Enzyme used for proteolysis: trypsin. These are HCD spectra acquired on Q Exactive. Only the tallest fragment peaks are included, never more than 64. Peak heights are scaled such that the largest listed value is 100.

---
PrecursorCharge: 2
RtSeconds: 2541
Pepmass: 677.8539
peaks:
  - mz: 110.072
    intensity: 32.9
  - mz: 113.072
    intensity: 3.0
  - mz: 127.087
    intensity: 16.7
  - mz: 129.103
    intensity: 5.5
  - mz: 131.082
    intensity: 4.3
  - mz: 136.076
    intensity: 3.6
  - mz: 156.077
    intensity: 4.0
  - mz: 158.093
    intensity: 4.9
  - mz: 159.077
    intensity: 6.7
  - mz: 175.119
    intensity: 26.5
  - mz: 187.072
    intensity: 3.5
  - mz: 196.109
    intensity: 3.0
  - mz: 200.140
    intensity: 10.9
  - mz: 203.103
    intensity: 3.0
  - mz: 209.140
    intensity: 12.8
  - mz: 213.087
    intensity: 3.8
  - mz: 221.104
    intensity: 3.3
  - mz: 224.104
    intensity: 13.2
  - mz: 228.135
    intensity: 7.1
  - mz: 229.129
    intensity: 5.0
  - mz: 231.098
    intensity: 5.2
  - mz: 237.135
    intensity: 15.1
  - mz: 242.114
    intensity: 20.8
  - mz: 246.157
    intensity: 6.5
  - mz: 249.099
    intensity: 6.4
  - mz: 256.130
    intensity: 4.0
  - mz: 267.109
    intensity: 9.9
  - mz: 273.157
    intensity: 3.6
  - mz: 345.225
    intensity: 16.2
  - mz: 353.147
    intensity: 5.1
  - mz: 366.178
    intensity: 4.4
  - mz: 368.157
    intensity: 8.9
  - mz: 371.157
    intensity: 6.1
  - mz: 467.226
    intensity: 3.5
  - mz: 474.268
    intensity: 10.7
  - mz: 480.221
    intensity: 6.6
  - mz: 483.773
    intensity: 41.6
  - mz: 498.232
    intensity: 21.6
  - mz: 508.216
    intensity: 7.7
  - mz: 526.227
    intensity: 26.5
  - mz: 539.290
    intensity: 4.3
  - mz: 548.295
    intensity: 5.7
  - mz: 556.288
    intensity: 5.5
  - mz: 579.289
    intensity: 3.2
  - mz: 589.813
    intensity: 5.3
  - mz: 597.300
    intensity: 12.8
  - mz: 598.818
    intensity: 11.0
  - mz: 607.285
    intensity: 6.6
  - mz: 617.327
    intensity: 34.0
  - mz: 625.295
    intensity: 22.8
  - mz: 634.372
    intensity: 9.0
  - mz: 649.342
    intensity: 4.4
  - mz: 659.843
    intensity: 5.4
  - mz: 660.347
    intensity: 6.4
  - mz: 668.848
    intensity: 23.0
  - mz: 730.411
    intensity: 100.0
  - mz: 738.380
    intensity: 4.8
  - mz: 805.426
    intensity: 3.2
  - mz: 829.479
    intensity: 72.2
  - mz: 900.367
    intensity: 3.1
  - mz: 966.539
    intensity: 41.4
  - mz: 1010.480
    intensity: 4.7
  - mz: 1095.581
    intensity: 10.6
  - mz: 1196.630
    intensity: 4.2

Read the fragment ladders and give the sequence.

The 2+ precursor at m/z 677.8539 corresponds to a neutral mass of 1353.693 Da.

y series read C-terminus first; origin at water plus a proton (19.018):
y1 175.119: +156.101 = R
y2 246.157: +71.038 = A
y3 345.225: +99.068 = V
y4 474.268: +129.043 = E
y5 617.327: +143.059 = E(+14.02)
y6 730.411: +113.084 = L/I
y7 829.479: +99.068 = V
y8 966.539: +137.060 = H
y9 1095.581: +129.042 = E
y10 1196.630: +101.049 = T
Last y ion to whole peptide (MH+): 158.07 = a gap that fits A + S, or G + T (order open)

In the b series, reading runs from the N-terminus and begins at a proton (1.007):
b2 159.077: +158.070 = a gap that fits A + S, or G + T (order open)
b ion 526.227: +367.150 = a gap that this step does not resolve
b ion 625.295: +99.068 = V
b ion 738.380: +113.085 = L/I
b ion 1010.480: +272.100 = a gap that this step does not resolve
From the final b ion to the whole peptide (MH+ minus water): 326.21 = a gap that this step does not resolve

Together the steps give {158.070}TEHVLE[+14.0157]EVAR, with each open stretch written as its mass. L stands for leucine or isoleucine, which have the same mass.

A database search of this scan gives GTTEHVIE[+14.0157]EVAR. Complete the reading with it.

158.070: GT, 158.069 by calculation
The whole peptide comes to 1353.689 Da, against 1353.693 measured.

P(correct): 85%
Fragment ions: 730.411 y6, 829.479 y7, 483.773 y8++, 966.539 y8, 617.327 y5, 110.072 H immonium, 175.119 y1, 526.227 b5, 668.848 precursor-H2O++, 625.295 b6, 498.232 a5, 242.114 b3-H2O, 345.225 y3, 237.135 int. HV, 209.140 int. HV-CO, 597.300 a6, 598.818 y10++, 474.268 y4, 1095.581 y9, 267.109 int. EH, 368.157 int. TEH, 508.216 b5-H2O, 159.077 b2, 607.285 b6-H2O, 246.157 y2, 249.099 int. EH-H2O, 371.157 b4-H2O, 548.295 y9++, 589.813 y10-H2O++, 231.098 int. TE, 229.129 y2-NH3, 158.093 y1-NH3, 738.380 b7, 1010.480 b9, 366.178 int. EHV, 649.342 y11++, 131.082 a2, 539.290 y9-H2O++, 1196.630 y10, 213.087 int. TE-H2O, 467.226 int. TEHV, 203.103 int. TT